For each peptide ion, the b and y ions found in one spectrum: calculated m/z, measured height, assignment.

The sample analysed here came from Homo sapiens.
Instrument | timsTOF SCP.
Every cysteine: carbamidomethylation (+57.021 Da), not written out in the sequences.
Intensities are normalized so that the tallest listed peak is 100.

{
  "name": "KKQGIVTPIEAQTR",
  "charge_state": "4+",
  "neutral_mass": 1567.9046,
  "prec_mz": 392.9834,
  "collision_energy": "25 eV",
  "peaks": [[276.167, 40, "y2"], [327.719, 30, "b6++"], [378.242, 40, "b7++"], [385.256, 45, "b3"], [404.225, 37, "y3"], [426.769, 46, "b8++"], [442.277, 28, "b4"], [458.248, 46, "y8++"], [475.262, 100, "y4"], [555.361, 23, "b5"], [604.305, 34, "y5"], [654.430, 45, "b6"], [717.389, 18, "y6"], [755.477, 37, "b7"]]
}

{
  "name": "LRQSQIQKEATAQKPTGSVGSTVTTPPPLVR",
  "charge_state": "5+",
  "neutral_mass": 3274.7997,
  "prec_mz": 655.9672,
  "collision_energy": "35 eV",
  "peaks": [[274.187, 43, "y2"], [307.174, 78, "b5++"], [339.719, 83, "y6++"], [387.271, 53, "y3"], [398.251, 83, "b3"], [484.324, 48, "y4"], [485.283, 28, "b4"], [556.315, 71, "b9++"], [581.377, 100, "y5"], [584.340, 36, "y11++"], [591.833, 49, "b10++"], [613.342, 18, "b5"], [642.357, 56, "b11++"], [678.430, 49, "y6"], [726.426, 34, "b6"], [741.905, 7, "b13++"], [779.477, 34, "y7"], [854.479, 47, "b15++"], [854.484, 48, "b7"], [880.525, 31, "y8"], [982.579, 18, "b8"], [1098.590, 36, "b21++"], [1111.622, 36, "b9"]]
}

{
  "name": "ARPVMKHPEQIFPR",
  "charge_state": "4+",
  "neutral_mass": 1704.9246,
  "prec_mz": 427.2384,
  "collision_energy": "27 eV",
  "peaks": [[228.146, 15, "b2"], [272.172, 100, "y2"], [410.734, 82, "b7++"], [419.240, 81, "y3"], [424.267, 19, "b4"], [459.261, 45, "b8++"], [512.272, 38, "y8++"], [532.324, 17, "y4"], [555.307, 16, "b5"], [587.811, 54, "b10++"], [644.353, 39, "b11++"], [683.402, 35, "b6"], [789.425, 63, "y6"], [820.461, 69, "b7"], [886.478, 32, "y7"]]
}

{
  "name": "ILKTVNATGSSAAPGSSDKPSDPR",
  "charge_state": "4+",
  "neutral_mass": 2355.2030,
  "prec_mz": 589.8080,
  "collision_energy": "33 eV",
  "peaks": [[272.172, 100, "y2"], [421.261, 37, "b8++"], [456.318, 49, "b4"], [474.231, 51, "y4"], [555.386, 30, "b5"], [571.283, 39, "y5"], [571.775, 42, "y11++"], [607.294, 60, "y12++"], [669.429, 22, "b6"], [686.329, 39, "y14++"], [729.845, 35, "y15++"], [740.466, 15, "b7"], [814.405, 32, "y7"], [1045.491, 9, "y10"], [1142.544, 30, "y11"]]
}

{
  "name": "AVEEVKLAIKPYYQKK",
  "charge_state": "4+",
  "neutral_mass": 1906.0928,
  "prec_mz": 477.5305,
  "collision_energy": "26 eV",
  "peaks": [[275.208, 41, "y2"], [413.727, 51, "y6++"], [477.774, 63, "y7++"], [528.266, 22, "b5"], [566.330, 37, "y4"], [569.835, 72, "y9++"], [626.377, 39, "y10++"], [729.393, 25, "y5"], [739.958, 50, "y12++"], [804.480, 51, "y13++"], [826.446, 100, "y6"], [840.483, 52, "b8"], [954.541, 25, "y7"], [1067.625, 10, "y8"], [1138.662, 7, "y9"]]
}

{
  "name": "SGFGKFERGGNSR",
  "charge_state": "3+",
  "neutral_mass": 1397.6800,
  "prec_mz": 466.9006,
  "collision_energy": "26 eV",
  "peaks": [[262.151, 47, "y2"], [323.673, 41, "y6++"], [388.194, 52, "y7++"], [433.215, 14, "y4"], [461.728, 71, "y8++"], [490.237, 12, "y5"], [525.776, 48, "y9++"], [554.286, 100, "y10++"], [627.821, 35, "y11++"], [656.331, 98, "y12++"]]
}